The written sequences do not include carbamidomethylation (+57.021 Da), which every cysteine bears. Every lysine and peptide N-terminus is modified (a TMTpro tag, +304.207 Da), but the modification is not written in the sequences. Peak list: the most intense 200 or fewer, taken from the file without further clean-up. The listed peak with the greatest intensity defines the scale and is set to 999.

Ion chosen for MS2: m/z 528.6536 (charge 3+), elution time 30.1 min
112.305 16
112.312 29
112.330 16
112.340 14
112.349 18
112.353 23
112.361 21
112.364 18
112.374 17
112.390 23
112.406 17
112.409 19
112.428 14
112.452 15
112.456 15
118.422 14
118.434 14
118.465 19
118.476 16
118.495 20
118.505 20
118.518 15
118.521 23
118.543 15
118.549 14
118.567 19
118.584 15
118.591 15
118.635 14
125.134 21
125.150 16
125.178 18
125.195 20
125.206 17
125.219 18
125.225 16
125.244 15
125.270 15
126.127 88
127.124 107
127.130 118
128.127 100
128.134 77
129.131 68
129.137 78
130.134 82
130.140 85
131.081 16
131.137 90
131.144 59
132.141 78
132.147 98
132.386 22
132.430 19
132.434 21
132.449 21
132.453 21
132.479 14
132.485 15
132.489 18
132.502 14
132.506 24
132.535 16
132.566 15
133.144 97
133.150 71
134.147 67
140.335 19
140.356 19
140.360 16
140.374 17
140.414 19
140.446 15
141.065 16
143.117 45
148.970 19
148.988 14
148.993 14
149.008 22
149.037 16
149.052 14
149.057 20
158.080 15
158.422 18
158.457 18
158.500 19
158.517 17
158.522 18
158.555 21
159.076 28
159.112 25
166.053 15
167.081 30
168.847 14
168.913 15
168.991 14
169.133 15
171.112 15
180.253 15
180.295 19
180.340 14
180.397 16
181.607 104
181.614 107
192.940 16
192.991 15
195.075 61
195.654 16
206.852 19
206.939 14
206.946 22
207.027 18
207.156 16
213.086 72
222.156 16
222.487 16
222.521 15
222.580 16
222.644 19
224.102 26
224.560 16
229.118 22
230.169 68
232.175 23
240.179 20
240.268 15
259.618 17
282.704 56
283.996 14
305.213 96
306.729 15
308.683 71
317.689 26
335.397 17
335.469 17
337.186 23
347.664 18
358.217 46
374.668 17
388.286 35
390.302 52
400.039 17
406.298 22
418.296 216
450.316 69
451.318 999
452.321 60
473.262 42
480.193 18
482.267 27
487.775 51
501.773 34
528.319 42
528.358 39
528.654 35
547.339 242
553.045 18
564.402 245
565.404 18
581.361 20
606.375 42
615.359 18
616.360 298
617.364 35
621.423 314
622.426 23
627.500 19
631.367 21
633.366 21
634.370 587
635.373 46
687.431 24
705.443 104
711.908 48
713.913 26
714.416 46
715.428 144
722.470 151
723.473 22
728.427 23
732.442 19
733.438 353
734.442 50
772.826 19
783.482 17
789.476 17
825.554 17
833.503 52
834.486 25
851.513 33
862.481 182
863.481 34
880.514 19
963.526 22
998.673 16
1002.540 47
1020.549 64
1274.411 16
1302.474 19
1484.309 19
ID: IESVETGLK
Certainty: 0.99
Formula: C58[13C]14H124N12[15N]4O22; Calculated mass: 1582.9427 Da; Precursor mass error: -2.4 ppm; Bonds covered: 8 of 8; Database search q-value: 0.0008; Protein match: Mitochondrial ribosome-associated GTPase 1 (MTG1, Q9BT17); Precursor neutral mass: 1582.939 Da; Residues whose order the peaks leave open: none
Ion assignments: 451.318 y_1, 564.402 y_2, 282.704 y_2++, 621.423 y_3, 722.470 y_4, 851.513 y_5, 418.296 b_1, 547.339 b_2, 634.370 b_3, 733.438 b_4, 862.481 b_5, 963.526 b_6, 1020.549 b_7, 705.443 y_4-NH3, 833.503 y_5-H2O, 834.486 y_5-NH3, 616.360 b_3-H2O, 715.428 b_4-H2O, 1002.540 b_7-H2O, 390.302 a_1, 606.375 a_3, 528.654 precursor+++, 131.081 internal TG-CO, 141.065 internal TG-H2O, 143.117 internal GL-CO, 159.076 internal TG, 171.112 internal GL, 229.118 internal VE, 305.213 cleaved tag, 126.127 reporter ion, 127.124 reporter ion, 127.130 reporter ion, 128.127 reporter ion, 128.134 reporter ion, 129.131 reporter ion, 129.137 reporter ion, 130.134 reporter ion, 130.140 reporter ion, 131.137 reporter ion, 131.144 reporter ion, 132.141 reporter ion, 132.147 reporter ion, 133.144 reporter ion, 133.150 reporter ion, 134.147 reporter ion, 452.321 y_1 iso1, 565.404 y_2 iso1, 617.364 b_3-H2O iso1, 622.426 y_3 iso1, 635.373 b_3 iso1, 723.473 y_4 iso1, 734.442 b_4 iso1, 863.481 b_5 iso1

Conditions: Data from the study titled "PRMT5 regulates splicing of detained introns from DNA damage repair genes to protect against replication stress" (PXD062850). Taxon: Homo sapiens. Conditions of this sample: material: Merkel cell carcinoma cells. Protease for the digest: trypsin. Spectra were recorded on Orbitrap Eclipse using HCD fragmentation.